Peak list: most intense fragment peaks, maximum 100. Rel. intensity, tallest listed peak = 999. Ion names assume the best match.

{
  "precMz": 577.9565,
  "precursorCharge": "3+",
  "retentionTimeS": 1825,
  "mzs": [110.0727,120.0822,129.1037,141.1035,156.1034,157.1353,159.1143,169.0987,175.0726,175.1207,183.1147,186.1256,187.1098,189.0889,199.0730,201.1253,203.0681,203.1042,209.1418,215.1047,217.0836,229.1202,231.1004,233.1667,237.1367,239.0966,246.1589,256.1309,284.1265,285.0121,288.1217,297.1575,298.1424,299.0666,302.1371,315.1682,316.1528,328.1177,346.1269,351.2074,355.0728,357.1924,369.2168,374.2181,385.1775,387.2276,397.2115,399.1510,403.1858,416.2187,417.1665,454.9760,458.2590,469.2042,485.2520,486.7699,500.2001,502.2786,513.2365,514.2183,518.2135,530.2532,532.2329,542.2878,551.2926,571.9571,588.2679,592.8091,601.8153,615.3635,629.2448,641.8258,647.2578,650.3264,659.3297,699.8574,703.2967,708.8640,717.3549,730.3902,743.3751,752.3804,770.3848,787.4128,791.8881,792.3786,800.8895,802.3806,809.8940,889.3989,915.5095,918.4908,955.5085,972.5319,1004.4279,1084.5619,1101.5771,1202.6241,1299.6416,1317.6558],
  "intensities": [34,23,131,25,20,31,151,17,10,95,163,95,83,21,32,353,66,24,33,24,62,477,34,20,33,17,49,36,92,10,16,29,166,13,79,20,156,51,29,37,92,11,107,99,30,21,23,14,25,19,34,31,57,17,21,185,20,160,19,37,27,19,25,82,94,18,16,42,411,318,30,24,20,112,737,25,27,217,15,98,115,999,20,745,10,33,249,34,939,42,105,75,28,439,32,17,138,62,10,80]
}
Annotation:
175.1207  y1
246.1589  y2
374.2181  y3
502.2786  y4
615.3635  y5
730.3902  y6
787.4128  y7
915.5095  y8
458.2590  y8 2+
972.5319  y9
486.7699  y9 2+
1101.5771  y10
551.2926  y10 2+
1202.6241  y11
601.8153  y11 2+
1317.6558  y12
659.3297  y12 2+
708.8640  y13 2+
752.3804  y14 2+
809.8940  y15 2+
229.1202  b2
316.1528  b3
530.2532  b5
357.1924  y3-NH3
485.2520  y4-NH3
770.3848  y7-NH3
955.5085  y9-NH3
542.2878  y10-H2O 2+
592.8091  y11-H2O 2+
1299.6416  y12-H2O
650.3264  y12-H2O 2+
699.8574  y13-H2O 2+
743.3751  y14-H2O 2+
800.8895  y15-H2O 2+
298.1424  b3-H2O
397.2115  b4-H2O
201.1253  a2
571.9571  precursor-H2O 3+
159.1143  SV-CO internal
169.0987  SV-H2O internal
175.0726  DS-CO internal
186.1256  GK internal
187.1098  SV internal
189.0889  DT-CO internal
199.0730  DT-H2O internal
203.0681  DS internal
203.1042  TE-CO internal
215.1047  VD internal
217.0836  DT internal
231.1004  TE internal
284.1265  DSV-H2O internal
288.1217  TEG internal
297.1575  EGK-H2O internal
302.1371  DSV internal
315.1682  EGK internal
328.1177  DTE-H2O internal
346.1269  DTE internal
403.1858  SVDT internal
416.2187  TEGK internal
417.1665  DSVD internal
Call: IDSVDTEGKGDIQQAR
Probability correct: 99%
Elemental formula: C70H118N22O29; Explained intensity: 86%; Protein match: BAG family molecular chaperone regulator 5 (BAG5, Q9UL15); Position in protein: 53-68; Measured neutral mass: 1730.848 Da

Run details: Source species: Homo sapiens. Fragmentation technique: HCD.